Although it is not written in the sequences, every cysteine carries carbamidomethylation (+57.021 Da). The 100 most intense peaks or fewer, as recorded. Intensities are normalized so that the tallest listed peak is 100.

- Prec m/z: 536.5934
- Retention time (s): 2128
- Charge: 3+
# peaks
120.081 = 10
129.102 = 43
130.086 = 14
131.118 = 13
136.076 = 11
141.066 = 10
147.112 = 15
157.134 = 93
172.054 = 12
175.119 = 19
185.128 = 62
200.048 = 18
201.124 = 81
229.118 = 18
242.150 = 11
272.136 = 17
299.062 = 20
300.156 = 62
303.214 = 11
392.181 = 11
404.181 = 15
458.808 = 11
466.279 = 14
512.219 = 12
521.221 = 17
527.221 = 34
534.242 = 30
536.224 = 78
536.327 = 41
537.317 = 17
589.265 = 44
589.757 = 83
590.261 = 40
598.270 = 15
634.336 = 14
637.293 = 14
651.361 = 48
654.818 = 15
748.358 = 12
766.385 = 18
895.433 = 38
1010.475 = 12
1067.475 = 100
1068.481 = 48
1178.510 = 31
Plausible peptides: {"LADLQGDEDNAYRK": 0.99}
Molecular formula: C67H106N20O26
Precursor error: -0.2 ppm
Intensity explained: 71%
Precursor neutral mass: 1606.758 Da
Residues the ladder does not order: L1-A2, G6-D7, N10-A11
Fragment assignments: y9 (1067.48), a2 (157.13), y10-NH3^2 (589.76), internal-DL-CO (201.12), b3 (300.16), b2 (185.13), y9 isotope (1068.48), y5 (651.36), y10-H2O^2 (589.27), y1-H2O (129.10), y10-NH3^2 isotope (590.26), y7 (895.43), y10-NH3 (1178.51), y9^2 (534.24), y6 (766.39), internal-DL (229.12), y11^2 (654.82), y10^2 (598.27), y1 (147.11), y1-NH3 (130.09), y3 (466.28), y5-NH3 (634.34), internal-LQ (242.15), imm. Y (136.08), y2 (303.21)

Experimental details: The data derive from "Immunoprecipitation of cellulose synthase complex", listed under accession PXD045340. The biological source of the sample is Arabidopsis thaliana. The proteins were cleaved with trypsin. The instrument was Q Exactive, and the fragmentation method was HCD.